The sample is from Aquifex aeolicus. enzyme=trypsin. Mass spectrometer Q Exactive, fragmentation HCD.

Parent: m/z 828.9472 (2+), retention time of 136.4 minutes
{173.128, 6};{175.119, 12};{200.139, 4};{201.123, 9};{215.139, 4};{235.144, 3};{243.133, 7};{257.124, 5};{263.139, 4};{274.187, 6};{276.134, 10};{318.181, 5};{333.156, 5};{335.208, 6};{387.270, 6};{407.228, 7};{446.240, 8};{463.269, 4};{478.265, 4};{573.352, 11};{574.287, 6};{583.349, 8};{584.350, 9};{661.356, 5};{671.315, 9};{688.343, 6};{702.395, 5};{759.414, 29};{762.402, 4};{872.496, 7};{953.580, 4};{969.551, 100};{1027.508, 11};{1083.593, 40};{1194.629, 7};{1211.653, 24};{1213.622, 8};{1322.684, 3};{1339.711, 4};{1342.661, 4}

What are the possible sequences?
LGFQQNPIGEWLVR, 99%

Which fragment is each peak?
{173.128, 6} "unassigned";{175.119, 12} "y1+";{200.139, 4} "unassigned";{201.123, 9} "unassigned";{215.139, 4} "unassigned";{235.144, 3} "unassigned";{243.133, 7} "unassigned";{257.124, 5} "internal QQ";{263.139, 4} "unassigned";{274.187, 6} "y2+";{276.134, 10} "internal FQ";{318.181, 5} "b3+";{333.156, 5} "internal GFQ";{335.208, 6} "unassigned";{387.270, 6} "y3+";{407.228, 7} "unassigned";{446.240, 8} "b4+";{463.269, 4} "unassigned";{478.265, 4} "unassigned";{573.352, 11} "y4+";{574.287, 6} "unassigned";{583.349, 8} "unassigned";{584.350, 9} "unassigned";{661.356, 5} "y11-H2O++";{671.315, 9} "b6-NH3+";{688.343, 6} "b6+";{702.395, 5} "y5+";{759.414, 29} "y6+";{762.402, 4} "unassigned";{872.496, 7} "y7+";{953.580, 4} "unassigned";{969.551, 100} "y8+";{1027.508, 11} "unassigned";{1083.593, 40} "y9+";{1194.629, 7} "y10-NH3+";{1211.653, 24} "y10+";{1213.622, 8} "unassigned";{1322.684, 3} "y11-NH3+";{1339.711, 4} "y11+";{1342.661, 4} "unassigned"

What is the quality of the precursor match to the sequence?
The calculated m/z equals 828.9465; accordingly, the error equals +0.9 ppm.

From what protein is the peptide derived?
Uncharacterized protein aq_473 (aq_473, O66771), residues 41 to 54.

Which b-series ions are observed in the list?
b3, b4 and b6.

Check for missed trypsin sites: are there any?
No, none.